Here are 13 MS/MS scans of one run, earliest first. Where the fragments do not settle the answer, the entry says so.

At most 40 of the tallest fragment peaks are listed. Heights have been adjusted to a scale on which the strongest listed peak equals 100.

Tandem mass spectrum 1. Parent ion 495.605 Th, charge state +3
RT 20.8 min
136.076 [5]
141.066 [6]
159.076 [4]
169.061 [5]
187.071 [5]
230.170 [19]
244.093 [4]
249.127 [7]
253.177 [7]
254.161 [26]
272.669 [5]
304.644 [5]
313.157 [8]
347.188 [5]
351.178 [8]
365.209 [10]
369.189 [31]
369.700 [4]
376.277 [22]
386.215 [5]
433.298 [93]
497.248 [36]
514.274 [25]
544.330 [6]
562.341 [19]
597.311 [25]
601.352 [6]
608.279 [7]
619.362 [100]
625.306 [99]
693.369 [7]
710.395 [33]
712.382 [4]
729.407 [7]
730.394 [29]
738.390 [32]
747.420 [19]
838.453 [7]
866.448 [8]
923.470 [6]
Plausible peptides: {"RPDQQLQGEGK(+229.16)": 0.99}
Cleavages seen: 9 of 10
Ion assignments: internal GE-28 (159.076) | internal GE-18 (169.061) | internal GE (187.071) | intact tag (230.170) | internal DQ (244.093) | b4^2 (249.127) | b2 (254.161) | y3-18^2 (272.669) | b5-17^2 (304.644) | b5^2 (313.157) | b3-18 (351.178) | y5-18^2 (365.209) | b3 (369.189) | b6^2 (369.700) | y1 (376.277) | y2 (433.298) | b4 (497.248) | y3-18 (544.330) | y3 (562.341) | a5 (597.311) | y4-18 (601.352) | b5-17 (608.279) | y4 (619.362) | b5 (625.306) | a6 (710.395) | y5-18 (729.407) | y5-17 (730.394) | b6 (738.390) | y5 (747.420) | a7 (838.453) | b7 (866.448) | b8 (923.470)

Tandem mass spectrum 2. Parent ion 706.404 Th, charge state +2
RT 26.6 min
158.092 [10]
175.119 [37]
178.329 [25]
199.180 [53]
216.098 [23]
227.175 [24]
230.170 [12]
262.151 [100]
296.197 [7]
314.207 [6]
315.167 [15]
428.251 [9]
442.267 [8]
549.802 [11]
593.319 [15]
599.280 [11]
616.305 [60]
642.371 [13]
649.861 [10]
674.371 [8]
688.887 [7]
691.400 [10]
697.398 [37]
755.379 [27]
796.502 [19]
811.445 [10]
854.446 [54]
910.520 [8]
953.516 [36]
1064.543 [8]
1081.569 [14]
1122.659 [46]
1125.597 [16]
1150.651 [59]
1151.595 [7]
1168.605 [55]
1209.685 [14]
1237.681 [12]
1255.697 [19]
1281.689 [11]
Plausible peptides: {"LLSQVVRPQESR": 0.99}
Cleavages seen: 7 of 11
Ion assignments: y1-17 (158.092) | y1 (175.119) | a2 (199.180) | internal SQ (216.098) | b2 (227.175) | y2 (262.151) | b3-18 (296.197) | b3 (314.207) | internal SQV (315.167) | internal LSQV (428.251) | b4 (442.267) | y9^2 (549.802) | y10^2 (593.319) | y5-17 (599.280) | y5 (616.305) | y11^2 (649.861) | precursor-18^2 (697.398) | y6-17 (755.379) | b7 (796.502) | y7-17 (854.446) | y8-17 (953.516) | y9-17 (1081.569) | a10 (1122.659) | b10 (1150.651) | y10-17 (1168.605) | a11 (1209.685) | b11 (1237.681) | y11-17 (1281.689)

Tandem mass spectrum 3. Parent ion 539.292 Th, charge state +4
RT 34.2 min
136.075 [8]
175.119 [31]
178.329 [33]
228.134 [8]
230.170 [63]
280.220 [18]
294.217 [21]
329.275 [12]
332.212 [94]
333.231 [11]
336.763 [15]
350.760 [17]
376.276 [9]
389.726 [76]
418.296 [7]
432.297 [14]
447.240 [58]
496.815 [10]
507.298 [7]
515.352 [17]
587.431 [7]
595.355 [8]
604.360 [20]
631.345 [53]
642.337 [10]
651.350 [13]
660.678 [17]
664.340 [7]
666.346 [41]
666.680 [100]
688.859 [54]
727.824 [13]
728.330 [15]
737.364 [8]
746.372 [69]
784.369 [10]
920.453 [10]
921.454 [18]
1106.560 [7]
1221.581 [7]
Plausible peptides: {"(+229.16)-K(+229.16)IYEDGD(-18.01)DDMK(+229.16)R": 0.45, "(+229.16)-K(+229.16)IYED(-18.01)GDDDMK(+229.16)R": 0.45}
The fragments leave the site open.
Ion assignments (top candidate): immonium Y (136.075) | y1 (175.119) | intact tag (230.170) | b1^2 (294.217) | y3^2 (332.212) | b2^2 (350.760) | y4^2 (389.726) | y5^2 (447.240) | b4^2 (496.815) | y2-17 (515.352) | b1 (587.431) | b7^2 (631.345) | b11^3 (660.678) | b8^2 (688.859) | y10^2 (727.824) | y10^2+i (728.330) | b9-18^2 (737.364) | b9^2 (746.372) | y11^2 (784.369)

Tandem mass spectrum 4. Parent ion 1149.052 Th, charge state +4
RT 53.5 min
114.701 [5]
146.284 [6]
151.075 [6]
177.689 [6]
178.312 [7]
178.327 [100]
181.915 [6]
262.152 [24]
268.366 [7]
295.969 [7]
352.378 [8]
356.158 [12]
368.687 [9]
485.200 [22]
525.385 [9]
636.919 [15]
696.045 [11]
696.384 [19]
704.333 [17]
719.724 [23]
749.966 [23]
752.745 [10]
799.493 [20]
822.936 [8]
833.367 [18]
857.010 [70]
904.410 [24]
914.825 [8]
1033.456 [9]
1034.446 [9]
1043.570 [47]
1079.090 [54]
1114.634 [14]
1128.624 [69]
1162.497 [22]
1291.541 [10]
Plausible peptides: {"(+229.16)-K(+229.16)AK(+229.16)QEPEVN(+0.98)GGSGDAVPSGNEVSENMEEEAENQAESR with an M+2 precursor": 0.90}
Cleavages seen: 14 of 36
Ion assignments: y2 (262.152) | internal PSGN (356.158) | internal PSGNE (485.200) | b5^2 (636.919) | b14^3 (696.045) | b14^3+i (696.384) | y6 (704.333) | b15^3 (719.724) | b7^2 (749.966) | b16^3 (752.745) | b8^2 (799.493) | y7 (833.367) | b9^2 (857.010) | y8 (904.410) | y9 (1033.456) | b14^2 (1043.570) | b15^2 (1079.090) | b16^2 (1128.624) | y10 (1162.497) | y11 (1291.541)

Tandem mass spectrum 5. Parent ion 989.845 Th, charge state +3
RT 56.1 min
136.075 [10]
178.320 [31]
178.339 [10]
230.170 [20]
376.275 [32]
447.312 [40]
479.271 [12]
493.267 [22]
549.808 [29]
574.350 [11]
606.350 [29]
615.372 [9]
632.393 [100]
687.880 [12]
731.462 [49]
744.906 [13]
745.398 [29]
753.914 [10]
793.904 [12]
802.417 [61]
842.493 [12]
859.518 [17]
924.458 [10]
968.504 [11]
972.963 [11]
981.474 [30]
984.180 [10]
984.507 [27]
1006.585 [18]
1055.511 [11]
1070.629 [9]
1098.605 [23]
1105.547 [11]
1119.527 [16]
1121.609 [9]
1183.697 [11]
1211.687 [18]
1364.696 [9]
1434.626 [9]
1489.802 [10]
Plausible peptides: {"(+229.16)-TSRPENAIIYNN(+0.98)NEDFQVGQAK(+229.16)": 0.60, "(+229.16)-TSRPENAIIYN(+0.98)NNEDFQVGQAK(+229.16)": 0.40}
The fragments leave the site open.
Ion assignments (top candidate): immonium Y (136.075) | intact tag (230.170) | y1 (376.275) | y2 (447.312) | b7^2 (493.267) | b8^2 (549.808) | b3 (574.350) | b9^2 (606.350) | y4-17 (615.372) | y4 (632.393) | b10^2 (687.880) | y5 (731.462) | b11^2 (744.906) | b12-17^2 (793.904) | b12^2 (802.417) | y6-17 (842.493) | y6 (859.518) | b7-17 (968.504) | b15-17^2 (972.963) | b15^2 (981.474) | y7 (1006.585) | b8 (1098.605) | y8 (1121.609) | a9 (1183.697) | b9 (1211.687) | y10 (1364.696)

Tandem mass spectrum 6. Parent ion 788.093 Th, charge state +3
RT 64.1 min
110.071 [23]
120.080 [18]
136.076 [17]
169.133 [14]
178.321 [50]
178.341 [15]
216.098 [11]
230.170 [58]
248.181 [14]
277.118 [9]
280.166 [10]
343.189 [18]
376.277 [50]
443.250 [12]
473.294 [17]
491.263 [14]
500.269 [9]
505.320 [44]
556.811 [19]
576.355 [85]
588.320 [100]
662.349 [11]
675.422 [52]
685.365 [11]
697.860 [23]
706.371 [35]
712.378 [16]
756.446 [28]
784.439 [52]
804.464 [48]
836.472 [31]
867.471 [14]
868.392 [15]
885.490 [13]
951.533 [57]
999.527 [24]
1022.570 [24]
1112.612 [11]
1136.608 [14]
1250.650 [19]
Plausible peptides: {"K(+229.16)DDPVTNLNNAFEVAEK(+229.16)": 0.90, "(+229.16)-KDDPVTNLNNAFEVAEK(+229.16)": 0.05}
The fragments leave the site open.
Cleavages seen: 15 of 16
Ion assignments (top candidate): immonium F (120.080) | internal TN (216.098) | intact tag (230.170) | internal FE (277.118) | y3-17^2 (280.166) | b4^2 (343.189) | y1 (376.277) | b6^2 (443.250) | b2 (473.294) | b7-18^2 (491.263) | b7^2 (500.269) | y2 (505.320) | b8^2 (556.811) | y3 (576.355) | b3 (588.320) | b10-17^2 (662.349) | y4 (675.422) | b4 (685.365) | b11-17^2 (697.860) | b11^2 (706.371) | a5 (756.446) | b5 (784.439) | y5 (804.464) | b6-18 (867.471) | b6 (885.490) | y6 (951.533) | b7 (999.527) | y7 (1022.570) | b8 (1112.612) | y8 (1136.608) | y9 (1250.650)

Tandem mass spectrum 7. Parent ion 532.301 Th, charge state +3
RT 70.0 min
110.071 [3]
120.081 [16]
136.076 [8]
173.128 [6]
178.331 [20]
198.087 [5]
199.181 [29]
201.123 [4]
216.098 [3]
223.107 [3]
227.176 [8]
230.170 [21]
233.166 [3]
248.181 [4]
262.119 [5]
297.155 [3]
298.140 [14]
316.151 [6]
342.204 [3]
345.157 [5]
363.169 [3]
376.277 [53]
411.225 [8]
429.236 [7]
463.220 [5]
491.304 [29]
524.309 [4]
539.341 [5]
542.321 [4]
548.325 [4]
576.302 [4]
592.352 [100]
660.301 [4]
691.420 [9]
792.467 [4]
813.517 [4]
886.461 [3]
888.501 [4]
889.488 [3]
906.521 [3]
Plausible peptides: {"IIDSLFNTVTDK(+229.16)": 0.99}
Cleavages seen: 10 of 11
Ion assignments: immonium F (120.081) | internal SL-28 (173.128) | internal NT-18 (198.087) | a2 (199.181) | internal SL (201.123) | internal NT (216.098) | b2 (227.176) | intact tag (230.170) | internal FN (262.119) | internal IDS-18 (298.140) | internal IDS (316.151) | b3 (342.204) | internal FNT-18 (345.157) | internal FNT (363.169) | y1 (376.277) | b4-18 (411.225) | b4 (429.236) | internal DSLF (463.220) | y2 (491.304) | b5-18 (524.309) | b5 (542.321) | y3 (592.352) | y4 (691.420) | y5 (792.467) | b8-18 (886.461) | y6-18 (888.501) | y6-17 (889.488) | y6 (906.521)

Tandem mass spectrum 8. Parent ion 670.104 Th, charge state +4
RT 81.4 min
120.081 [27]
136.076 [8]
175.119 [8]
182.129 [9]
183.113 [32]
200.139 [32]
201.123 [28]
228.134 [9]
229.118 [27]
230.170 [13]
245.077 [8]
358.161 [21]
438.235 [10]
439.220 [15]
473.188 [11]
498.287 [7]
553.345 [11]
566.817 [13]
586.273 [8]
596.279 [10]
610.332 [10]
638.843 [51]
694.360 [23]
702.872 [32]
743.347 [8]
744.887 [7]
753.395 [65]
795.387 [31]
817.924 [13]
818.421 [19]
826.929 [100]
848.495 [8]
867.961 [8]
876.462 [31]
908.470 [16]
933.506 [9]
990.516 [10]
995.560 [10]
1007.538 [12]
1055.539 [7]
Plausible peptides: {"QVLDLEDLVFTQGSHFMANK(+229.16)R": 0.99}
Cleavages seen: 12 of 20
Ion assignments: immonium F (120.081) | y1 (175.119) | a2 (200.139) | internal LD-28 (201.123) | b2 (228.134) | internal LD (229.118) | intact tag (230.170) | internal ED (245.077) | internal DLE (358.161) | b4-18 (438.235) | b4-17 (439.220) | internal DLED (473.188) | y6^2 (498.287) | y7^2 (566.817) | y8^2 (610.332) | y9^2 (638.843) | y10-17^2 (694.360) | y10^2 (702.872) | y11-17^2 (744.887) | y11^2 (753.395) | b7-18 (795.387) | y12-18^2 (817.924) | y12-17^2 (818.421) | y12^2 (826.929) | y5 (848.495) | y13^2 (876.462) | b8-18 (908.470) | y15^2 (990.516) | y6 (995.560) | b9-18 (1007.538)

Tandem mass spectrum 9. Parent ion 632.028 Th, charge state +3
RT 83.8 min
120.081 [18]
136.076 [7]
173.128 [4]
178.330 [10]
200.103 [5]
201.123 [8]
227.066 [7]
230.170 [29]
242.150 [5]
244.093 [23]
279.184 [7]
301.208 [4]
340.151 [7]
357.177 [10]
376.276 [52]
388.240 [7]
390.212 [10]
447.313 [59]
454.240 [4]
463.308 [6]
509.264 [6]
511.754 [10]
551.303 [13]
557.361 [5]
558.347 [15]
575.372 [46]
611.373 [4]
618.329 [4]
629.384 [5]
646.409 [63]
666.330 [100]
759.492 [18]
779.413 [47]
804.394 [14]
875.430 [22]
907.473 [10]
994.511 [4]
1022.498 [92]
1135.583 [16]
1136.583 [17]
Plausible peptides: {"QDK(+229.16)AC(+57.02)RFLAAQK(+229.16)": 0.70, "QDK(+229.16)AC(+57.02)RFLAQAK(+229.16)": 0.10}
The order of two neighbouring residues is in doubt.
Ion assignments (top candidate): immonium F (120.081) | b2-17 (227.066) | intact tag (230.170) | b2 (244.093) | y1 (376.276) | y3-18 (557.361) | y3-17 (558.347) | y3 (575.372) | y4-17 (629.384) | y4 (646.409) | y5 (759.492) | b7 (1135.583) | b7+i (1136.583)

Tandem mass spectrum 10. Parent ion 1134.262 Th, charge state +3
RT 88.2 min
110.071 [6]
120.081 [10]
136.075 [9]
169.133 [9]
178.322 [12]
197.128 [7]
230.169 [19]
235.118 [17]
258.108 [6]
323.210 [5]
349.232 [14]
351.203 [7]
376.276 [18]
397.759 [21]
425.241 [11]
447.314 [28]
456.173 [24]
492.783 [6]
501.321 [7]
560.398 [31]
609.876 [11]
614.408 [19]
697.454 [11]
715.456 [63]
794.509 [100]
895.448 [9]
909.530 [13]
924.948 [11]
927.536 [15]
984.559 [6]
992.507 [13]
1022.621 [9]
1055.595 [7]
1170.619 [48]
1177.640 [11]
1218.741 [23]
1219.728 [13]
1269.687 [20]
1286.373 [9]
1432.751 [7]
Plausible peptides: {"(+229.16)-LGTITPDGADVYSFQEEEPVLDPHLAK(+229.16) with an M+1 precursor": 0.99}
Cleavages seen: 17 of 26
Ion assignments: immonium H (110.071) | immonium F (120.081) | immonium Y (136.075) | internal PV-28 (169.133) | internal PV (197.128) | intact tag (230.169) | internal PH (235.118) | internal QE (258.108) | y4^2 (349.232) | y1 (376.276) | y5^2 (397.759) | internal PVLD (425.241) | y2 (447.314) | internal PDGAD (456.173) | b3 (501.321) | y3 (560.398) | y9^2 (609.876) | b4 (614.408) | y4 (697.454) | b5 (715.456) | y5 (794.509) | y6 (909.530) | b7 (927.536) | b8 (984.559) | y7 (1022.621) | b9 (1055.595) | b10 (1170.619) | y9 (1218.741) | b11 (1269.687) | b12 (1432.751)

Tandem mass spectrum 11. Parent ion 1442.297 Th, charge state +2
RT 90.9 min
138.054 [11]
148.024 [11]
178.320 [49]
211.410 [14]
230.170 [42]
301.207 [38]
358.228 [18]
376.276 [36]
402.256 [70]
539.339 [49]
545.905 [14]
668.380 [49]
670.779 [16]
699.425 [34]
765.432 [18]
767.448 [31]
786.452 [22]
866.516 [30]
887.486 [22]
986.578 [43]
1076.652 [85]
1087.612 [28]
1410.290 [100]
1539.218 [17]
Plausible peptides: {"(+229.16)-ATPLSSTVTLSM(+15.99)SADVPLVVEYK(+229.16) with an M+1 precursor": 0.99}
Cleavages seen: 12 of 22
Ion assignments: intact tag (230.170) | b1 (301.207) | y1 (376.276) | b2 (402.256) | y2 (539.339) | y3 (668.380) | b5 (699.425) | y4 (767.448) | b6 (786.452) | y5 (866.516) | b8 (986.578) | y7 (1076.652) | b9 (1087.612)

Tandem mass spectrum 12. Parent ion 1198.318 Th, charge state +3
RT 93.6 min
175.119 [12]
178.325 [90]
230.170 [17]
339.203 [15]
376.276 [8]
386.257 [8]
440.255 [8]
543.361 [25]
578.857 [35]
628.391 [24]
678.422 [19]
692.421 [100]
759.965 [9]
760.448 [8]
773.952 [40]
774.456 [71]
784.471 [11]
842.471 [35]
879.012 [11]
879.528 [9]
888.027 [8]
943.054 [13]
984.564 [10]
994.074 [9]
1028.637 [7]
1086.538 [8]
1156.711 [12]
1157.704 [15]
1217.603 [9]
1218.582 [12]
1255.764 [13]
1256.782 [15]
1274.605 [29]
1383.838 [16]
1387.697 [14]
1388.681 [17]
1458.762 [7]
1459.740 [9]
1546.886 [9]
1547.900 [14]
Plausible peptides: {"(+229.16)-QLK(+229.16)EAQVQYPLQTFAIGMEDSPDLLAAR with an M+2 precursor": 0.99}
Cleavages seen: 13 of 27
Ion assignments: y1 (175.119) | intact tag (230.170) | internal PLQ (339.203) | y5 (543.361) | b6^2 (578.857) | b7^2 (628.391) | b8^2 (692.421) | b9^2 (773.952) | b9^2+i (774.456) | y8 (842.471) | b11^2 (879.012) | b12^2 (943.054) | b13-18^2 (984.564) | b5 (1028.637) | y10 (1086.538) | b6 (1156.711) | b6+i (1157.704) | b7 (1255.764) | y12 (1274.605) | b8 (1383.838) | y13 (1387.697) | b22-17^2 (1458.762) | b9 (1546.886) | b9+i (1547.900)

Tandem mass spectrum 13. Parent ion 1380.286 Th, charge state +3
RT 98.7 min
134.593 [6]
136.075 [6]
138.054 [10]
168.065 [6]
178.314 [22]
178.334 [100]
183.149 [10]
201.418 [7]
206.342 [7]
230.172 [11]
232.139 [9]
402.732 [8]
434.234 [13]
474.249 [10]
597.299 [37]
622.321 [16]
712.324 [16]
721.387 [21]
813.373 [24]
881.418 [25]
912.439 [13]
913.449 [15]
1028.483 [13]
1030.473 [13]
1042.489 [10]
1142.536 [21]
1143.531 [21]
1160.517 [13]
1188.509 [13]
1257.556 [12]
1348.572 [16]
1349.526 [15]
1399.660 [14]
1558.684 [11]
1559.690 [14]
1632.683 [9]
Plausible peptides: {"(+229.16)-FMNVC(+57.02)FC(+57.02)C(+57.02)PIGQGYGLTESC(+57.02)GAGTVTEVTDYTTGR with an M+1 precursor": 0.90}
Cleavages seen: 14 of 34
Ion assignments: immonium Y (136.075) | y2 (232.139) | y4 (434.234) | y5 (597.299) | b3 (622.321) | y6 (712.324) | b4 (721.387) | y7 (813.373) | b5 (881.418) | y8 (912.439) | y8+i (913.449) | b6 (1028.483) | y10 (1142.536) | y10+i (1143.531) | y22-18^2 (1160.517) | b7 (1188.509) | y13 (1399.660) | b10 (1558.684) | b10+i (1559.690)

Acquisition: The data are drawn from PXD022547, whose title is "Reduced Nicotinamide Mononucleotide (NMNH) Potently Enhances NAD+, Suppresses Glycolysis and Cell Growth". Material from Homo sapiens was analysed. Sample details: material: cultured cells. Protease: trypsin. Acquisition details: instrument Orbitrap Fusion Lumos, fragmentation HCD.